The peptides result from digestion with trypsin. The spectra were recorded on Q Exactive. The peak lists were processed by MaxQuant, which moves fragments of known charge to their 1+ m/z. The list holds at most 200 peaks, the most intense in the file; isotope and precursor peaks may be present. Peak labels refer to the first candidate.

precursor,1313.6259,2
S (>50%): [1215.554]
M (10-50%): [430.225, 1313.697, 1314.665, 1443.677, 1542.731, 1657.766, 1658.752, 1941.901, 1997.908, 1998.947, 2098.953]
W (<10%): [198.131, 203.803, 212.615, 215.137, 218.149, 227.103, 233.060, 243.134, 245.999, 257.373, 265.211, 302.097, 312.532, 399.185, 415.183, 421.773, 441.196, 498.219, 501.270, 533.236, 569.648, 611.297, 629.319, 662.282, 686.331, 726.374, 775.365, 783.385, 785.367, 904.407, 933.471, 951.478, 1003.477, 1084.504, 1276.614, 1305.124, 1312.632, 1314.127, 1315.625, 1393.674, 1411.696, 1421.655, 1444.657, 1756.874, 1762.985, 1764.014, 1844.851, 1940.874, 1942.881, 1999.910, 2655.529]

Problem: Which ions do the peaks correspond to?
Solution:
215.137 a2
218.149 y2
233.060 internal EC
243.134 b2
302.097 internal EGD
399.185 internal PSVD
415.183 b4
430.225 y4
441.196 internal EVPD
533.236 y5
611.297 b6-H2O
629.319 b6
662.282 y6
686.331 b7
775.365 y7
783.385 b8
904.407 y8
951.478 b10-H2O
1003.477 y9
1084.504 b11
1215.554 y11
1305.124 precursor-NH3 2+
1393.674 b14-H2O
1411.696 b14
1443.677 y13
1542.731 y14
1657.766 y15
1997.908 y19
2098.953 y20

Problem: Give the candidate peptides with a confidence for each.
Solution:
- LEGDLTGPSVDVEVPDVELECPDAK: 0.99